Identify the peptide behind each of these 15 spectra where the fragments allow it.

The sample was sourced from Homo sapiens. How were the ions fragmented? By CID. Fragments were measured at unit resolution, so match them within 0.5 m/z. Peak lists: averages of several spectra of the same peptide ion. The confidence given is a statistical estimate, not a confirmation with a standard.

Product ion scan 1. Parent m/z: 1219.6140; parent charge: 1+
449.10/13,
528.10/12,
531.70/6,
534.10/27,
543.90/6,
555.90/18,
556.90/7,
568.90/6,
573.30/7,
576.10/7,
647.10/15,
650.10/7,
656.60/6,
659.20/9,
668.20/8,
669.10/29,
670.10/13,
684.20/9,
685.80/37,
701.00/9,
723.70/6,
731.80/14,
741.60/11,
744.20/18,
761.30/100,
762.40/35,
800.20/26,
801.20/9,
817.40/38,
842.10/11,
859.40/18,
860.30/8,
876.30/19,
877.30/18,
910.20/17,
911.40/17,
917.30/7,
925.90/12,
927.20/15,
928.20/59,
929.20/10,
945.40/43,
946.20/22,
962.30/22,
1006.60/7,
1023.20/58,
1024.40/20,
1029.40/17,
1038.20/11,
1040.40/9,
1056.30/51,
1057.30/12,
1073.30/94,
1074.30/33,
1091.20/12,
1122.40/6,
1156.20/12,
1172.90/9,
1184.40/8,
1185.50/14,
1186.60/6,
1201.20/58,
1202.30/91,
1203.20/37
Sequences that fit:
1. PVFDNLMQQK, probability 99%
PTMs: none; Protein match: Cathepsin D (CTSD, P07339); Residues: 213-222; Residues the ladder does not order: P1-V2
Peak assignments: 534.10 y4, 647.10 y5, 668.20 b6-18, 761.30 y6, 762.40 y6+i, 817.40 b7, 876.30 y7, 927.20 b8-18, 945.40 b8, 1023.20 y8, 1073.30 b9, 1074.30 b9+i

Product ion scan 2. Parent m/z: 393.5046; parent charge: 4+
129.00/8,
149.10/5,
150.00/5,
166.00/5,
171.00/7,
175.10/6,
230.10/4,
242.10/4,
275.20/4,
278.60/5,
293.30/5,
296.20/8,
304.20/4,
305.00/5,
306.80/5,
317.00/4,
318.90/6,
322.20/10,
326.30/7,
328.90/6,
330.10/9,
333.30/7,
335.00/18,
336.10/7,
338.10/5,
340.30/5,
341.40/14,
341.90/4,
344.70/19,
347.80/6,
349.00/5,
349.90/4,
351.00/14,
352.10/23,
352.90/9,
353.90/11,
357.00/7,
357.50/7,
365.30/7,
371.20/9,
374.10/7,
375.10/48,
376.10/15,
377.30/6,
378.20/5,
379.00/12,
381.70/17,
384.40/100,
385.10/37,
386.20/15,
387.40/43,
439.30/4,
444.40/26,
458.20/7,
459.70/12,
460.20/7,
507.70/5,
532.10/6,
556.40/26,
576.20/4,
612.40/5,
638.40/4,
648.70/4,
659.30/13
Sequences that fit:
1. EKTMLVLALLLAKK, probability 75%
Peak assignments: 275.20 y2, 379.00 y7^2

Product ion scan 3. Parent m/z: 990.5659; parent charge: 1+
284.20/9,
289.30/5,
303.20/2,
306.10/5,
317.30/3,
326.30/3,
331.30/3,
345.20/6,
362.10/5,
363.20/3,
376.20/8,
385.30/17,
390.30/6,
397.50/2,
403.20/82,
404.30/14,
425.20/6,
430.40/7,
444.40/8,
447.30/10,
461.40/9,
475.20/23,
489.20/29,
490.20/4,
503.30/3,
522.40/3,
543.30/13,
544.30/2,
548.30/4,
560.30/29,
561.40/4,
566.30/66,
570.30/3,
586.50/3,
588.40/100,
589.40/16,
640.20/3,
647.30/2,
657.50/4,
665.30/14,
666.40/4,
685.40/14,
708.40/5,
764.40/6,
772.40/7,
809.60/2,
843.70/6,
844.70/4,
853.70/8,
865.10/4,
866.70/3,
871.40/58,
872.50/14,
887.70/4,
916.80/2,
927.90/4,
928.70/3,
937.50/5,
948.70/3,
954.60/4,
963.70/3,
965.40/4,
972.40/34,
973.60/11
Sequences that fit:
1. LLVVYPWT, probability 99%
PTMs: none; Residues the ladder does not order: L1-V3
Peak assignments: 403.20 y3, 404.30 y3+i, 560.30 a5, 566.30 y4, 588.40 b5, 589.40 b5+i, 665.30 y5, 666.40 y5+i, 685.40 b6, 871.40 b7, 872.50 b7+i

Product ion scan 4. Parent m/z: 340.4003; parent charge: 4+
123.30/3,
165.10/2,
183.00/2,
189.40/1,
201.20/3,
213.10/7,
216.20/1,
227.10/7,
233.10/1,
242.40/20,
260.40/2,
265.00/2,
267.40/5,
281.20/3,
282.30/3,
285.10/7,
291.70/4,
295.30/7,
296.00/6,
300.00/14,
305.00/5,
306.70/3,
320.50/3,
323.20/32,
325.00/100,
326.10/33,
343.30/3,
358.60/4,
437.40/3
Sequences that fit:
1. DPASDQM(ox)QHWK, probability 90%
PTMs: oxidation on M7; Protein match: Catalase (CAT, P04040); Residues: 6-16; Residues the ladder does not order: D1-P2, A3-D5, Q6-M7, Q8-K11
Peak assignments: 213.10 b2, 300.00 y4^2, 437.40 y6^2

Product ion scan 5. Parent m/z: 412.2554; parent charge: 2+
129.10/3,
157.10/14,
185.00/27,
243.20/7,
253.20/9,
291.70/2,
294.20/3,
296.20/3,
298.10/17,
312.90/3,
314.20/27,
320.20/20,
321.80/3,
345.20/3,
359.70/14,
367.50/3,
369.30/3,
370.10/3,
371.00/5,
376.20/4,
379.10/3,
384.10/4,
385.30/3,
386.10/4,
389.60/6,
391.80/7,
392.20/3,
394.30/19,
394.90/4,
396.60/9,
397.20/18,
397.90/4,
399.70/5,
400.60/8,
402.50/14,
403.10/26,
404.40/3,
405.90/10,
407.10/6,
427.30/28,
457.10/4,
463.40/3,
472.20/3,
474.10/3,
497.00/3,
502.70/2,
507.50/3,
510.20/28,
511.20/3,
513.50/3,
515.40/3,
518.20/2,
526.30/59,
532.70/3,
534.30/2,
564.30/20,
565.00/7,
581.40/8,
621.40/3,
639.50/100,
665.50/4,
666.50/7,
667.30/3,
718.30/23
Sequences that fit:
1. ALIVLAHS, probability 99%
PTMs: none; Residues the ladder does not order: A1-L2
Peak assignments: 157.10 a2, 185.00 b2, 243.20 y2, 298.10 b3, 314.20 y3, 320.20 y6^2, 359.70 b7^2, 397.20 b4, 403.10 precursor-18^2, 427.30 y4, 510.20 b5, 511.20 b5+i, 526.30 y5, 581.40 b6, 621.40 y6-18, 639.50 y6, 718.30 b7

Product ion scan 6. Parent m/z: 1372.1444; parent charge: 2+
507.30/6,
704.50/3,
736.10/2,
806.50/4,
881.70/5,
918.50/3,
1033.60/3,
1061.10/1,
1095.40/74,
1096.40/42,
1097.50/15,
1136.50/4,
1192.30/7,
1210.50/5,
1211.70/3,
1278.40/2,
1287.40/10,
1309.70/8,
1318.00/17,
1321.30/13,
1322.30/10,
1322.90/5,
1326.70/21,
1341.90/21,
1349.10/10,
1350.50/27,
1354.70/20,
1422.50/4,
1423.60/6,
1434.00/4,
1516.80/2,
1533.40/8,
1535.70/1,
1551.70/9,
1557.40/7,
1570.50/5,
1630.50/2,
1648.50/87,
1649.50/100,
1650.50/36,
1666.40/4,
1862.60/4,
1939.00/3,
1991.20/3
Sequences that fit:
1. AYRPSETLC(cam)GGELVDTLQFVC(cam)GDR, probability 90%
PTMs: carbamidomethylation on C9 and carbamidomethylation on C21; Protein match: Insulin-like growth factor 2 (IGF2, P01344); Residues: 25-48; Residues the ladder does not order: A1-T7, C9-G11, T16-L17, Q18-V20, C21-R24
Peak assignments: 507.30 y4, 736.10 y6-17, 918.50 b8, 1095.40 y9, 1096.40 y9+i, 1210.50 y10, 1211.70 y10+i, 1309.70 y11, 1321.30 b12, 1322.30 b12+i, 1422.50 y12, 1533.40 b14, 1551.70 y13, 1630.50 b15-18, 1648.50 b15, 1649.50 b15+i, 1862.60 b17, 1939.00 y17

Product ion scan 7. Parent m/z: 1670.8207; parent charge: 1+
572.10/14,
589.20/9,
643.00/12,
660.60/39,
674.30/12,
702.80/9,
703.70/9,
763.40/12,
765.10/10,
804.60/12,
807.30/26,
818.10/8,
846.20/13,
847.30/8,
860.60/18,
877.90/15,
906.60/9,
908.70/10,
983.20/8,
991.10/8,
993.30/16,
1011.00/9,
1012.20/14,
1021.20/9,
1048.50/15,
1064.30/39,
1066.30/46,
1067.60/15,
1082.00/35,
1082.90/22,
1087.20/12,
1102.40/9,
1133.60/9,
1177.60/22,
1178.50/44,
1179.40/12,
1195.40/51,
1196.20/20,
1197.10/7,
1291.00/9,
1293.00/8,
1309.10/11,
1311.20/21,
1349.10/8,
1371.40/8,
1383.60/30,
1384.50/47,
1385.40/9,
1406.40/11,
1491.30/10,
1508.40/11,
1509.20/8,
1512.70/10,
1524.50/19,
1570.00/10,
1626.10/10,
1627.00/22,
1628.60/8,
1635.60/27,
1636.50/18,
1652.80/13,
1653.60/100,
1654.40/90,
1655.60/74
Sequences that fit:
1. TGEGFLC(cam)VFAINNTK, probability 99%
PTMs: carbamidomethylation on C7; Residues the ladder does not order: T1-G2, G4-L6, F9-A10, N12-T14
Peak assignments: 589.20 y5, 765.10 b7, 807.30 y7, 846.20 b8-18, 847.30 b8-18+i, 983.20 a9, 993.30 b9-18, 1064.30 b10-18, 1066.30 y9, 1195.40 b11, 1383.60 y12, 1512.70 y13, 1524.50 b14, 1653.60 precursor-17

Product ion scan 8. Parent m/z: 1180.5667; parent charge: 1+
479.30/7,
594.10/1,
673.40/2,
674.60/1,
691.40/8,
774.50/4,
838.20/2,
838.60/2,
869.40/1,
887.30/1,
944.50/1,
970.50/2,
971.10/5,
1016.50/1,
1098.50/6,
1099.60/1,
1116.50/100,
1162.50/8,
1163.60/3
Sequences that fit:
1. ATAVM(ox)PDGQFK, probability 99%
PTMs: oxidation on M5; Protein match: Peroxiredoxin-1 (PRDX1, Q06830); Residues: 17-27; Residues the ladder does not order: A1-M5, P6-K11
Peak assignments: 691.40 y6, 1162.50 precursor-18

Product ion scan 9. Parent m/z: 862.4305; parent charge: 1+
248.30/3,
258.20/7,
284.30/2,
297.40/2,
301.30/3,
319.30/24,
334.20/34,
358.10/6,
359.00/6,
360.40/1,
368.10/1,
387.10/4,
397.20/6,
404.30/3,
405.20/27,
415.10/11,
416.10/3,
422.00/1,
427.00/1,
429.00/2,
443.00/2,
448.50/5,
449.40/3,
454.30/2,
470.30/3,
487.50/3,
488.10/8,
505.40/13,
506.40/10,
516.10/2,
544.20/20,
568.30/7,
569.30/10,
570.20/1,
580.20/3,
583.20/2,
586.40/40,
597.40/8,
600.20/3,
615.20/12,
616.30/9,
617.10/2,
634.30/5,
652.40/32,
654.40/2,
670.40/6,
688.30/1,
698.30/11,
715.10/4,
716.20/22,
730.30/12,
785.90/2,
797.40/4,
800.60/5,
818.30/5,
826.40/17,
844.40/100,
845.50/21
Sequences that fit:
1. Q(pyro)VFGEATK, probability 99%
PTMs: cyclisation to pyroglutamate on Q1; Protein match: Cathepsin D (CTSD, P07339); Residues: 177-184; Residues the ladder does not order: Q1-V2
Peak assignments: 319.30 y3, 415.10 b4, 416.10 b4+i, 505.40 y5, 544.20 b5, 615.20 b6, 652.40 y6, 698.30 b7-18, 716.20 b7, 844.40 precursor-18

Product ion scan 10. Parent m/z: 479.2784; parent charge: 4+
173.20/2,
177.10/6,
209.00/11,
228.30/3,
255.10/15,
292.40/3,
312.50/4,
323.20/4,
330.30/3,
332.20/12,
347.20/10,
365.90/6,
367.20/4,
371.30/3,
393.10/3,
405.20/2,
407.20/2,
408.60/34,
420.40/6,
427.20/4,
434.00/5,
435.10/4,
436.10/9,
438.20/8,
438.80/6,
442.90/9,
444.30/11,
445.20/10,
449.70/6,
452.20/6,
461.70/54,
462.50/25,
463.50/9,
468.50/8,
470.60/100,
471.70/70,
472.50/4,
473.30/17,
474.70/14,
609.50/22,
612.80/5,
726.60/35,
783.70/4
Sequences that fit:
1. KIETHKLTFRENAKAK, probability 95%
PTMs: none; Protein match: Microtubule-associated protein tau (MAPT, P10636); Residues: 687-702; Residues the ladder does not order: K1-E3, T4-H5, K6-F9, R10-N12, A13-K16
Peak assignments: 209.00 y4^2, 371.30 b3, 408.60 y7^2, 436.10 y11^3, 444.30 a4, 473.30 y8-18^2, 609.50 b5

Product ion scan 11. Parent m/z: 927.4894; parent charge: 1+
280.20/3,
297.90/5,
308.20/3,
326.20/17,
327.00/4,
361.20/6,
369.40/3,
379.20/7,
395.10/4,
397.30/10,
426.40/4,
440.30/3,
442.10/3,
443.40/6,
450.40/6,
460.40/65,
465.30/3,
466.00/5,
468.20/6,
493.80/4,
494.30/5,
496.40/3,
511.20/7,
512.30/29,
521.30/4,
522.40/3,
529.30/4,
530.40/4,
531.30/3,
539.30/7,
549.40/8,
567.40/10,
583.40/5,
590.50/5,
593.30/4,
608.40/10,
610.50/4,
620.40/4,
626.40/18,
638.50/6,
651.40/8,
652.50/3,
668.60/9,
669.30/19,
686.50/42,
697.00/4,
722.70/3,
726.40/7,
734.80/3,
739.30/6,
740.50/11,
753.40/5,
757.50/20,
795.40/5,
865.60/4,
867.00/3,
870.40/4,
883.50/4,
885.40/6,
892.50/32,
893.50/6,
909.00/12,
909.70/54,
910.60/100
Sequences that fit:
1. GLAPEVADR, probability 99%
PTMs: none; Residues the ladder does not order: G1-L2, P4-E5, A7-R9
Peak assignments: 460.40 y4, 567.40 b6, 686.50 y6, 740.50 y7-17, 757.50 y7, 909.70 precursor-18, 910.60 precursor-17

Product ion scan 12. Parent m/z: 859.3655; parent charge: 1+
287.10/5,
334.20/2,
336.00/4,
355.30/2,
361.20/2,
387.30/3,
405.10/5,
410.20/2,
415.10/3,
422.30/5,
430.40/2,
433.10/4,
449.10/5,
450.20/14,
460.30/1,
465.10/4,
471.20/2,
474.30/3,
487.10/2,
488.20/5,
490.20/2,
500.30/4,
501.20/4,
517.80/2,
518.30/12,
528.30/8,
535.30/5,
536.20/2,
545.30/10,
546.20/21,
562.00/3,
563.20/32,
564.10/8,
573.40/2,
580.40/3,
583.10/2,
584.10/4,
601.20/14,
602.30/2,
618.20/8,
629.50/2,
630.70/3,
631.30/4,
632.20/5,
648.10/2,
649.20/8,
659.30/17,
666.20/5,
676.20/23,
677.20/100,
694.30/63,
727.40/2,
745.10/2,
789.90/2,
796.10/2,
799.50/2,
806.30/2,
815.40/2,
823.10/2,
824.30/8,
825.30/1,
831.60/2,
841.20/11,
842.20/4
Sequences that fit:
1. NDGYLMF, probability 99%
PTMs: none; Residues the ladder does not order: N1-Y4
Peak assignments: 450.20 b4, 545.30 b5-18, 563.20 b5, 564.10 b5+i, 676.20 b6-18, 677.20 b6-17, 694.30 b6

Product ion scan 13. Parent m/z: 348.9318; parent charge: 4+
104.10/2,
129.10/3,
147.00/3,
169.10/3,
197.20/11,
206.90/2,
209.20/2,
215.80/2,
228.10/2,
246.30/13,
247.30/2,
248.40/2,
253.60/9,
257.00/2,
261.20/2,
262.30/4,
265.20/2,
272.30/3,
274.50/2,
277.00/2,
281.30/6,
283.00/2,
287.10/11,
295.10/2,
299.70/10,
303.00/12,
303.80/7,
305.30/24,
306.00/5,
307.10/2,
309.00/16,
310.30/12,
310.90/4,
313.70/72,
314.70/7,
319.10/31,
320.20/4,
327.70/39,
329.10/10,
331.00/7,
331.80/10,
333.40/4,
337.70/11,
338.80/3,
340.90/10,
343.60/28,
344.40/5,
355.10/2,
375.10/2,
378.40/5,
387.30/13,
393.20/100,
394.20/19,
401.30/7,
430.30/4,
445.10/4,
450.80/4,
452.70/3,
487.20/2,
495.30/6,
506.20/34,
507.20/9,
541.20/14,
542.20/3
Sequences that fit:
1. CLRDGAGDVAFIR, probability 75%
Peak assignments: 299.70 b6-18^2, 309.00 b6^2, 393.20 y11^3, 506.20 y4, 507.20 y4+i

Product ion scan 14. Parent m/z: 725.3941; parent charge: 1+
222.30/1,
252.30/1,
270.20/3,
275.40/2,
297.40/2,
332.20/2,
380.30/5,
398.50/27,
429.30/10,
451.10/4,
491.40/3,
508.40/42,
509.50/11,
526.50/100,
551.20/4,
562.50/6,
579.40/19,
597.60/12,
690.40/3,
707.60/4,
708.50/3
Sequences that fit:
1. GAAPPGQK, probability 99%
PTMs: none; Protein match: Microtubule-associated protein tau (MAPT, P10636); Residues: 473-480; Residues the ladder does not order: G1-A2, P5-Q7
Peak assignments: 429.30 y4, 508.40 y5-18, 509.50 y5-18+i, 526.50 y5, 579.40 b7, 597.60 y6, 707.60 precursor-18

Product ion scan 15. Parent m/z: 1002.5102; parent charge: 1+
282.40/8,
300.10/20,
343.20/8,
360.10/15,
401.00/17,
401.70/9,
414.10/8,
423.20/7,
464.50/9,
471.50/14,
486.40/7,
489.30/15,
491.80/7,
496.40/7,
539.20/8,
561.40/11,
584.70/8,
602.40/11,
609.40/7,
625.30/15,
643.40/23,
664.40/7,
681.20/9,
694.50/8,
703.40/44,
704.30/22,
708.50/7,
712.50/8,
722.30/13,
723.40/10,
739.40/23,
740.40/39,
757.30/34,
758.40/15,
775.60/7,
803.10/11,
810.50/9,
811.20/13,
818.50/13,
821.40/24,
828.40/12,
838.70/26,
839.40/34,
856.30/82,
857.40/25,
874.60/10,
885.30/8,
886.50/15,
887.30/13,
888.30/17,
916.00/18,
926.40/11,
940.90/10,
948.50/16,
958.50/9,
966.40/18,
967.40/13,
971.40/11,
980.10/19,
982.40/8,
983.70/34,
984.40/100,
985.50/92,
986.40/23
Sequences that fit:
1. PSDTIENVK, probability 99%
PTMs: none; Residues the ladder does not order: P1-S2
Peak assignments: 300.10 b3, 360.10 y3, 401.00 b4, 489.30 y4, 602.40 y5, 625.30 b6-18, 643.40 b6, 703.40 y6, 704.30 y6+i, 739.40 b7-18, 757.30 b7, 758.40 b7+i, 818.50 y7, 828.40 a8, 839.40 b8-17, 856.30 b8, 857.40 b8+i, 984.40 precursor-18